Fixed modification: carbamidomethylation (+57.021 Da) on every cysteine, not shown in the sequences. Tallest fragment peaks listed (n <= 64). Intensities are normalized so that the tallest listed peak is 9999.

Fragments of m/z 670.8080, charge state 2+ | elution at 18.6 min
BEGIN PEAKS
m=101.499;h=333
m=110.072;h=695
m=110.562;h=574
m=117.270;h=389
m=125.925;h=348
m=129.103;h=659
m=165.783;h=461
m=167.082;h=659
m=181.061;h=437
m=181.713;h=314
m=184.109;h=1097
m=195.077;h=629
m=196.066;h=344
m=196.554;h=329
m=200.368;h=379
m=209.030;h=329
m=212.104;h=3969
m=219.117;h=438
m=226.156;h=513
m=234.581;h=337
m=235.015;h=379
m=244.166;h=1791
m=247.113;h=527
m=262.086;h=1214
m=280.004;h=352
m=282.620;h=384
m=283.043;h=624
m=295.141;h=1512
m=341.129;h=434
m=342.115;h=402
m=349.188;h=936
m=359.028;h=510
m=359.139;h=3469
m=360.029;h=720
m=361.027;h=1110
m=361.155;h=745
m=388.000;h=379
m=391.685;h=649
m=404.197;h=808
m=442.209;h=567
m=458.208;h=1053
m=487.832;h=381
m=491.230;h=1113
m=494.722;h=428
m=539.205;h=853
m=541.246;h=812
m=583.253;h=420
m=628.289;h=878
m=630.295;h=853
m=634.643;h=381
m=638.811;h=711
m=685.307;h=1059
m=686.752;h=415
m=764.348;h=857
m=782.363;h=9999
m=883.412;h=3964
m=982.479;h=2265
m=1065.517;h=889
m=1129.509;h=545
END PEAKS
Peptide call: PNM(ox)VTPGHSCPK, 0.99
Molecular formula: C55H89N17O18S2
Calculated mass: 1339.6013 Da
Mass error: +0.1 ppm
Share of listed intensity explained: 77%
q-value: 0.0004
Source protein: Fructose-bisphosphate aldolase B (aldob, P53447)
Organism: Sparus aurata
Observed mass: 1339.601 Da
Peaks accounted for:
BEGIN PEAKS
m=101.499;h=333 = ?
m=110.072;h=695 = Imm-H
m=110.562;h=574 = ?
m=117.270;h=389 = ?
m=125.925;h=348 = ?
m=129.103;h=659 = y1-H2O
m=165.783;h=461 = ?
m=167.082;h=659 = ?
m=181.061;h=437 = ?
m=181.713;h=314 = ?
m=184.109;h=1097 = a2
m=195.077;h=629 = b2-NH3
m=196.066;h=344 = ?
m=196.554;h=329 = ?
m=200.368;h=379 = ?
m=209.030;h=329 = ?
m=212.104;h=3969 = b2
m=219.117;h=438 = int. M(ox)V-CO
m=226.156;h=513 = y2-H2O
m=234.581;h=337 = ?
m=235.015;h=379 = ?
m=244.166;h=1791 = y2
m=247.113;h=527 = int. M(ox)V
m=262.086;h=1214 = int. NM(ox)
m=280.004;h=352 = ?
m=282.620;h=384 = ?
m=283.043;h=624 = ?
m=295.141;h=1512 = b3-CH4SO
m=341.129;h=434 = b3-H2O
m=342.115;h=402 = b3-NH3
m=349.188;h=936 = ?
m=359.028;h=510 = ?
m=359.139;h=3469 = b3
m=360.029;h=720 = ?
m=361.027;h=1110 = ?
m=361.155;h=745 = int. NM(ox)V
m=388.000;h=379 = ?
m=391.685;h=649 = y7 2+
m=404.197;h=808 = y3
m=442.209;h=567 = y8 2+
m=458.208;h=1053 = b4
m=487.832;h=381 = ?
m=491.230;h=1113 = y4
m=494.722;h=428 = ?
m=539.205;h=853 = int. PGHSC
m=541.246;h=812 = b5-H2O
m=583.253;h=420 = ?
m=628.289;h=878 = y5
m=630.295;h=853 = ?
m=634.643;h=381 = ?
m=638.811;h=711 = p-CH4SO 2+
m=685.307;h=1059 = y6
m=686.752;h=415 = ?
m=764.348;h=857 = y7-H2O
m=782.363;h=9999 = y7
m=883.412;h=3964 = y8
m=982.479;h=2265 = y9
m=1065.517;h=889 = y10-CH4SO
m=1129.509;h=545 = y10
END PEAKS

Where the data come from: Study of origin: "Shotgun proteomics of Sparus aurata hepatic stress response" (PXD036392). Sample from Sparus aurata. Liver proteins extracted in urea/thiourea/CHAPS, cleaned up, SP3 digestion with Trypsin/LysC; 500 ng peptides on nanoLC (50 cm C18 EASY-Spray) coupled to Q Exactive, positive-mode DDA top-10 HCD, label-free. The sample: material: liver; trial: net handling; time: 45 days. Proteolytic enzyme: trypsin. Instrument of acquisition: Q Exactive.